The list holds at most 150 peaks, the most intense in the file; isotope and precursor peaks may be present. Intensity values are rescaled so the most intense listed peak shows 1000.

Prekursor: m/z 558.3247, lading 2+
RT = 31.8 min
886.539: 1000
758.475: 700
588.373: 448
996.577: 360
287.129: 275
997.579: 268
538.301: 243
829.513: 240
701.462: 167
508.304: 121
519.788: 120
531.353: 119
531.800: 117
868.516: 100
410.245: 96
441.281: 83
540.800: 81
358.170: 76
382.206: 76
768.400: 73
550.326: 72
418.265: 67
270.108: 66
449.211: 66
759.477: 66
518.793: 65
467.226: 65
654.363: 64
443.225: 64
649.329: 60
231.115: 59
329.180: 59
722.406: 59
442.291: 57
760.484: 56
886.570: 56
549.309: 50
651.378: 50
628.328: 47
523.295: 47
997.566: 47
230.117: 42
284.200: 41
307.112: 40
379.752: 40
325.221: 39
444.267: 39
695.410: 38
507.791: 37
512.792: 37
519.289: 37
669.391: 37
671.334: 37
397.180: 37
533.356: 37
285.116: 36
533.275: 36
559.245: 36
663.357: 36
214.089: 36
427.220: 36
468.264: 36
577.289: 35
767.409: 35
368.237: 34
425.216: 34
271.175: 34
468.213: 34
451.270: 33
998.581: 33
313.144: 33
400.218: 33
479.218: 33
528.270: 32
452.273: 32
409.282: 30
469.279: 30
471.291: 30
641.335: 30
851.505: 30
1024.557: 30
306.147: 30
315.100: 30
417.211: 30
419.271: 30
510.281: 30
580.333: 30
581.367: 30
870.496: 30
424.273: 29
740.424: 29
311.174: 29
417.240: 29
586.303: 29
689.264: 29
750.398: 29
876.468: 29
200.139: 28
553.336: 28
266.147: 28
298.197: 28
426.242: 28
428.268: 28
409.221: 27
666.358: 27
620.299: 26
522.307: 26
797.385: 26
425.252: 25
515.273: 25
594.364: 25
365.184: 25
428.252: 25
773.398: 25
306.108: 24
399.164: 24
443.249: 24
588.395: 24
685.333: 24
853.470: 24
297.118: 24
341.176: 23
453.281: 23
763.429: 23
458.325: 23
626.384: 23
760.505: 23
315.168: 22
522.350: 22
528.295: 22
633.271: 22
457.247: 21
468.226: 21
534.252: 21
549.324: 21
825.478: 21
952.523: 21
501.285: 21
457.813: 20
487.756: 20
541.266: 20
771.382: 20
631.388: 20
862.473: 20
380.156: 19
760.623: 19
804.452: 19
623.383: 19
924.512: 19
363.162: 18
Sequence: TQGAGLGLSIAK
Match probability: 0.99
Calculated mass: 1114.6346 Da
Precursor mass error: +0.2 ppm
Intensity explained: 49%
Backbone bonds with an ion: 8 of 11
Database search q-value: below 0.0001
Source protein: histidine kinase (kdpD, A0A0H3C8H5)
Protein positions: 842-853
Organism: Caulobacter vibrioides
Fragment assignments: y10 886.539, y8 758.475, y6 588.373, y11-H2O 996.577, b3 287.129, y11-H2O iso1 997.579, y9 829.513, y7 701.462, y5 531.353, y10-H2O 868.516, b4 358.170, b9-NH3 768.400, y4 418.265, b3-NH3 270.108, y8 iso1 759.477, y8 iso2 760.484, parent-H2O^2+ 549.309, y11-NH3 997.566, b2 230.117, y11^2+ 507.791, b5-H2O 397.180, b9-H2O 767.409, y11-H2O iso2 998.581, b6 528.270, y4 iso1 419.271, y2-H2O 200.139, b11-NH3 952.523

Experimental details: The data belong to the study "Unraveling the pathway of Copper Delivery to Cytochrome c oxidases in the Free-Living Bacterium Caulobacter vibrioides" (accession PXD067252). The material is from Caulobacter vibrioides NA1000. Sample details: strain: NA1000; material: whole cells. Enzyme used for proteolysis: trypsin. Instrument: timsTOF Pro.